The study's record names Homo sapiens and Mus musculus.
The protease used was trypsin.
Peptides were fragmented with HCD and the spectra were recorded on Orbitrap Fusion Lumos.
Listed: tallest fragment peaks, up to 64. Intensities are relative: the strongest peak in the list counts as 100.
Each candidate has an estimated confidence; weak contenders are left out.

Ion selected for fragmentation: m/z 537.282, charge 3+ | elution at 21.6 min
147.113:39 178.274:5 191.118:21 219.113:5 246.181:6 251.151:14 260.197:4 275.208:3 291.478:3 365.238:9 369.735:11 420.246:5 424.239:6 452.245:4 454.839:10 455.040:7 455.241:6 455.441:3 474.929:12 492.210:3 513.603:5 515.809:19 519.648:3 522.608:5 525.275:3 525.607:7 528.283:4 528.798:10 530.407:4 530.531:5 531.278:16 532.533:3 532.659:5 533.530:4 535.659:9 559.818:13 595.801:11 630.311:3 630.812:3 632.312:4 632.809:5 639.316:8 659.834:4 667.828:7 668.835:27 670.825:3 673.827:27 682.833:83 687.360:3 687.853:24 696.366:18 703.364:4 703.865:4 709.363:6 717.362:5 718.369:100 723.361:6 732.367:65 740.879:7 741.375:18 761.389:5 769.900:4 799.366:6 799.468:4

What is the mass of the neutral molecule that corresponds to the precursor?
(m/z − 1.00728) × 3 = 1608.824 Da.

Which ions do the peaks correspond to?
y1 = 147.113 | a2 = 191.118 | b2 = 219.113 | y2 = 246.181 | y4 = 420.246 | b8^2 = 452.245 | b5 = 492.210 | y14^3 = 513.603 | b10^2 = 531.278 | y10^2 = 559.818 | b11^2 = 595.801 | b12^2 = 639.316 | b13-18^2 = 673.827 | b13^2 = 682.833 | y13-18^2 = 687.360 | y13-17^2 = 687.853 | y13^2 = 696.366 | b14-18^2 = 723.361 | b14^2 = 732.367 | y14-17^2 = 761.389 | y14^2 = 769.900

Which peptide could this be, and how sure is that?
{"AFGTDRVRTGESSVK": "firm, 99%"}